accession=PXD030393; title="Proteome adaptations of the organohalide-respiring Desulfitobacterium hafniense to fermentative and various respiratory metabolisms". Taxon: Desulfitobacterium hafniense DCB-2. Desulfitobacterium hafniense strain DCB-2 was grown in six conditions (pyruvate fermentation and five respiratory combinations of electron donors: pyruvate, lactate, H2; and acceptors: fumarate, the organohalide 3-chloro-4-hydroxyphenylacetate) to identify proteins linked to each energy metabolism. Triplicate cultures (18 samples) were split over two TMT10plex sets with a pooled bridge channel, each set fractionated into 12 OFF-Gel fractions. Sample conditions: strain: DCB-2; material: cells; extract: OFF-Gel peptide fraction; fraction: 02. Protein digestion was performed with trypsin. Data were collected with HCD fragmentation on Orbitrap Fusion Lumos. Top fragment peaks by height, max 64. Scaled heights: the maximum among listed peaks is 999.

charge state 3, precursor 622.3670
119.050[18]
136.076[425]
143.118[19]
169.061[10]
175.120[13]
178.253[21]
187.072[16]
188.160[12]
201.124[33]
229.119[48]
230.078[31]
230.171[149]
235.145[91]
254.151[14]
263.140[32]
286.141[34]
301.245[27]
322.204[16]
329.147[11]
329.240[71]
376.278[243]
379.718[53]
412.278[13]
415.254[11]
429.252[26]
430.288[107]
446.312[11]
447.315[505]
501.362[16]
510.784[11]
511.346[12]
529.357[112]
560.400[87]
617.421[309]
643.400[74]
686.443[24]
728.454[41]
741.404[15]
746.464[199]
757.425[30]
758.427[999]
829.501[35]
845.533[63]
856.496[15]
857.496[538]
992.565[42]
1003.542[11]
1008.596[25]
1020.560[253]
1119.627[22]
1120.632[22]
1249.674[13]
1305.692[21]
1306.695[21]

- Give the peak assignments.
  376.278 is y1+ +K(+229.16) | 447.315 is y2+ +A | 560.400 is y3+ +I | 617.421 is y4+ +G | 746.464 is y5+ +E | 845.533 is y6+ +V | 1008.596 is y7+ +Y | 329.240 is b1+ +(+229.16)-V | 430.288 is b2+ +T | 529.357 is b3+ +V | 643.400 is b4+ +N | 758.427 is b5+ +D | 857.496 is b6+ +V | 1020.560 is b7+ +Y | 1119.627 is b8+ +V | 1305.692 is b10+ +EG | 728.454 is y5-H2O+ | 412.278 is b2-H2O+ | 511.346 is b3-H2O+ | 741.404 is b5-NH3+ | 1003.542 is b7-NH3+ | 301.245 is a1+ | 501.362 is a3+ | 829.501 is a6+ | 992.565 is a7+ | 169.061 is int. EG-H2O | 187.072 is int. EG | 201.124 is int. TV | 229.119 is int. VE | 230.078 is int. ND | 235.145 is int. VY-CO | 263.140 is int. VY | 286.141 is int. VEG | 329.147 is int. VND | 136.076 is Imm-Y | 230.171 is intact tag | 1120.632 is b8+ iso1 | 1306.695 is b10+ iso1

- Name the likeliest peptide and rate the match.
  (+229.16)-VTVNDVYVEGIAK(+229.16)
P(correct): 99%

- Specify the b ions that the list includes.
  b1, b2, b3, b4, b5, b6, b7, b8 and b10.